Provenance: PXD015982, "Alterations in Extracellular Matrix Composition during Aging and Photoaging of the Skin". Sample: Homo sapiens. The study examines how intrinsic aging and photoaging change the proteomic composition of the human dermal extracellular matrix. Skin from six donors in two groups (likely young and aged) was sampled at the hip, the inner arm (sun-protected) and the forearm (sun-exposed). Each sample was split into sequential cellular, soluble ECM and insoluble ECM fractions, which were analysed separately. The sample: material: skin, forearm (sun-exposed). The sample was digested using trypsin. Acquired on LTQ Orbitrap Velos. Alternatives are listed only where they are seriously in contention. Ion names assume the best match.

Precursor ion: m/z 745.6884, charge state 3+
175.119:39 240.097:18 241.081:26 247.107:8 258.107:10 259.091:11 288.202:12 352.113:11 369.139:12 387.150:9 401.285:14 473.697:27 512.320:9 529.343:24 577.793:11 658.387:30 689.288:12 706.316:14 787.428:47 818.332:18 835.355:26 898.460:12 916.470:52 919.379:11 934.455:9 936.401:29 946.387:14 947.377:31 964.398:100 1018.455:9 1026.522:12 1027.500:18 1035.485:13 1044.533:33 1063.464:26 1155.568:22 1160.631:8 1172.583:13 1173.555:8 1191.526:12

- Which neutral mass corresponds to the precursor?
  2234.043 Da; that is (m/z − 1.00728) times 3.

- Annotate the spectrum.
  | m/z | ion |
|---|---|
| 964.40 | b7 |
| 916.47 | y7 |
| 787.43 | y6 |
| 175.12 | y1 |
| 1044.53 | y8 |
| 947.38 | b7-NH3 |
| 658.39 | y5 |
| 936.40 | a7 |
| 473.70 | b7-H2O++ |
| 835.36 | b6 |
| 241.08 | EE-H2O internal |
| 1063.46 | b8 |
| 529.34 | y4 |
| 1155.57 | y9-NH3 |
| 240.10 | QE-H2O internal |
| 818.33 | b6-NH3 |
| 1027.50 | y8-NH3 |
| 946.39 | b7-H2O |
| 706.32 | b5 |
| 401.29 | y3 |
| 1172.58 | y9 |
| 288.20 | y2 |
| 898.46 | y7-H2O |
| 369.14 | QEE-H2O internal |
| 689.29 | b5-NH3 |
| 1191.53 | b9 |
| 1026.52 | y8-H2O |
| 577.79 | y9-H2O++ |
| 259.09 | EE internal |
| 258.11 | QE internal |
| 512.32 | y4-NH3 |
| 387.15 | QEE internal |

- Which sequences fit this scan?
  QYREEEEVQQEEEQLLR
Assignment confidence: high